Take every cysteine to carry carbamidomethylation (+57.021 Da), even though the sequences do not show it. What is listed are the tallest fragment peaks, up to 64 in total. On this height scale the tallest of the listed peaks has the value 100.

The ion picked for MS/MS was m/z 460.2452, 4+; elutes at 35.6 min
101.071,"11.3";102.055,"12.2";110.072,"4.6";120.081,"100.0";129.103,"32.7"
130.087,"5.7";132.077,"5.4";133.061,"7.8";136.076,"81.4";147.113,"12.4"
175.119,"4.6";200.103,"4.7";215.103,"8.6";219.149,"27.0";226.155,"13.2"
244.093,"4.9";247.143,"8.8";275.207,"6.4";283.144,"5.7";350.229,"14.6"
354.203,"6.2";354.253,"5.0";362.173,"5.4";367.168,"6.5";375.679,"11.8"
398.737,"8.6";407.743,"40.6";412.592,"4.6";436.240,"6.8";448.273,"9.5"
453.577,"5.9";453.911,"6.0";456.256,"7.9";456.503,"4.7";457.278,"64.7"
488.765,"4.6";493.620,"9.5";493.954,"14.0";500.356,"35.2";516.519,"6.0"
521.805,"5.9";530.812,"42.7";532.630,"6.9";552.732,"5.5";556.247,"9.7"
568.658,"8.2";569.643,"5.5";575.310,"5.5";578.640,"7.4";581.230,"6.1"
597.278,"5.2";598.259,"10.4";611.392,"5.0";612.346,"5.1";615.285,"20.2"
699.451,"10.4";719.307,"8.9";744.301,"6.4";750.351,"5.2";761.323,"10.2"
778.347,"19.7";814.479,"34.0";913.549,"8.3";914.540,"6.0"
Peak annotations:
mz,ion
147.11,y1 +K
275.21,y2 +K
500.36,y4 +PK
699.45,y6 +AQ
350.23,y6²⁺
814.48,y7 +D
407.74,y7²⁺
913.55,y8 +V
457.28,y8²⁺
530.81,y9²⁺ +F
612.35,y10²⁺ +Y
575.31,y14³⁺
615.29,b5
778.35,b6 +Y
129.10,y1-H2O
130.09,y1-NH3
611.39,y5-NH3
398.74,y7-H2O²⁺
448.27,y8-H2O²⁺
521.81,y9-H2O²⁺
597.28,b5-H2O
598.26,b5-NH3
761.32,b6-NH3
750.35,a6
200.10,internal AQ
215.10,internal VD
219.15,internal FV-CO
226.16,internal PK
247.14,internal FV
354.25,internal PKK
362.17,internal FVD
101.07,imm(Q)
102.06,imm(E)
120.08,imm(F)
136.08,imm(Y)
Proposed sequence: NQRESYFVDAQPKKK
Posterior probability: 99%
Other contenders: none found
Chemical formula: C81H128N24O25 | Calculated monoisotopic mass: 1836.9482 Da | Bond coverage: 9 of 14 | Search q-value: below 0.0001

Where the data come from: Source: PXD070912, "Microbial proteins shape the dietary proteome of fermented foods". Metaproteomic survey of 17 fermented foods, each analysed in triplicate, to measure how much microbial protein contributes to the food proteome. This subset holds three tempeh runs. Experimental condition: material: tempeh; extract: SDS lysate, S-Trap tryptic peptides. Digestion of the proteins employed trypsin. Instrument and fragmentation method: Orbitrap Exploris 480, HCD.